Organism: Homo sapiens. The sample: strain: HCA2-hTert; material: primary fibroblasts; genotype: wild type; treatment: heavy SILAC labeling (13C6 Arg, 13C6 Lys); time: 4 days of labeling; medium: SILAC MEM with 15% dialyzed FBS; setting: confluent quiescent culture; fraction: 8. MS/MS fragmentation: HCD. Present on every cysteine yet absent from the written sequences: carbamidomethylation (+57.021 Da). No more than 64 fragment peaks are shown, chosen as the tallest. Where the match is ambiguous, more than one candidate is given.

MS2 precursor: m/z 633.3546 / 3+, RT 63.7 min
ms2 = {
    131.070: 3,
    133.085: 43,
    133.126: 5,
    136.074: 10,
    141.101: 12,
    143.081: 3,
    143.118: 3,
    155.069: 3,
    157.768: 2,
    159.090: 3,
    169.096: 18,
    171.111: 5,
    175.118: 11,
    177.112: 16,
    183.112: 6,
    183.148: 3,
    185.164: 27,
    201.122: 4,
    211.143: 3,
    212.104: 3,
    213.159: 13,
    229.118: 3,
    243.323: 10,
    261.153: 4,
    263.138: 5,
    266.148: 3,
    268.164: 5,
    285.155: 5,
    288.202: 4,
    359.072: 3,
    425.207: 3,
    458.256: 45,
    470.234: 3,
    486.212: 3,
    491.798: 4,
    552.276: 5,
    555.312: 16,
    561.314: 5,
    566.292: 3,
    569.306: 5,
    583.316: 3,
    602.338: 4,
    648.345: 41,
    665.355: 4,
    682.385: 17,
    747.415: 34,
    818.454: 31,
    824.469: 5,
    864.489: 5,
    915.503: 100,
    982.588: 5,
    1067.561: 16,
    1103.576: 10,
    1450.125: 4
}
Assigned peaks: 175.118 y1; 288.202 y2; 561.314 y4; 648.345 y5; 747.415 y6; 818.454 y7; 915.503 y8; 458.256 y8^2; 1103.576 y10; 213.159 b2; 569.306 b6; 682.385 b7; 552.276 b6-NH3; 665.355 b7-NH3; 864.489 b9-H2O; 185.164 a2; 141.101 internal-PA-CO; 143.118 internal-IG-CO; 169.096 internal-PA; 171.111 internal-IG; 183.112 internal-LS-H2O; 201.122 internal-LS; 268.164 internal-PAV; 285.155 internal-NGI
Candidates, best first:
- VIGQNGILSTPAVSCIIR - confident, 99%
Molecular formula: C82H144N24O25S
Cleavages seen: 11 of 17
Protein: Phosphoglucomutase-1 (PGM1, P36871)
Taxon: Homo sapiens
Residues the ladder does not order: V1-I2, G3-G6, S9-T10, C15-I16